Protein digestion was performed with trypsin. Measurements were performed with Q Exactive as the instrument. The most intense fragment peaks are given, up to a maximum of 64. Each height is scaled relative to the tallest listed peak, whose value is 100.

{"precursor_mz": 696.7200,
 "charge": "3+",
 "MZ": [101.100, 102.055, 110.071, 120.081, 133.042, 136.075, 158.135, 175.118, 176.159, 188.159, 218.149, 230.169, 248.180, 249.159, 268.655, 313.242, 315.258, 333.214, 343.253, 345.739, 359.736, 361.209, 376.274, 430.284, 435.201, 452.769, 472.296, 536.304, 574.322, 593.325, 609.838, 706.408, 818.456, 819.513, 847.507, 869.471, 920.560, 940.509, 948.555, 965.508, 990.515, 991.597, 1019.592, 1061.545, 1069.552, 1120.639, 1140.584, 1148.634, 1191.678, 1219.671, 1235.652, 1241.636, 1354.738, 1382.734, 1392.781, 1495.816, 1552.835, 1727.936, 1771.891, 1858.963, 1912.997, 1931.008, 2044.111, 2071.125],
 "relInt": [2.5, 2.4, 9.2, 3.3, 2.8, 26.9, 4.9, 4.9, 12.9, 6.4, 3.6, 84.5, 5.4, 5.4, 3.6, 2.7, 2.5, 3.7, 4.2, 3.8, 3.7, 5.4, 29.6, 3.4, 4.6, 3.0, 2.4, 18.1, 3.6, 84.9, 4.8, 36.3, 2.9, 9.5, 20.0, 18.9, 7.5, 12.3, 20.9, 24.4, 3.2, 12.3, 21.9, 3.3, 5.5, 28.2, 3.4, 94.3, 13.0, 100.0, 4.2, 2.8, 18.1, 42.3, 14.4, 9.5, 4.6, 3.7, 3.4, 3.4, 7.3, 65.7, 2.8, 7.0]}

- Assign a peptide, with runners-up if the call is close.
  [+229.1629]-MK[+229.1629]ETAEAYLGC[+57.0215]K[+229.1629]
Certainty: 0.99
Competing matches: none found

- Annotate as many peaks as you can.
  102.055 [E immonium] | 133.042 [C(cam) immonium] | 136.075 [Y immonium] | 230.169 [tag ion] | 268.655 [y2++] | 333.214 [a1] | 359.736 [b2++] | 361.209 [b1] | 376.274 [y1] | 536.304 [y2] | 593.325 [y3] | 706.408 [y4] | 819.513 [a3] | 847.507 [b3] | 869.471 [y5] | 920.560 [a4] | 940.509 [y6] | 948.555 [b4] | 991.597 [a5] | 1019.592 [b5] | 1069.552 [y7] | 1120.639 [a6] | 1140.584 [y8] | 1148.634 [b6] | 1191.678 [a7] | 1219.671 [b7] | 1241.636 [y9] | 1354.738 [a8] | 1382.734 [b8] | 1495.816 [b9] | 1552.835 [b10] | 1727.936 [y11]

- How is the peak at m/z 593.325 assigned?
  m/z: 593.325 | Ion: y3 | Description: the last 3 residues (GCK), charge 1+

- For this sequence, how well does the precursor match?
  By calculation the m/z is 696.7194, which means an error of +0.9 ppm.

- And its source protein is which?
  Heat shock protein 70 (NEMVEDRAFT_v1g195315, A7T144), residues 127 to 138.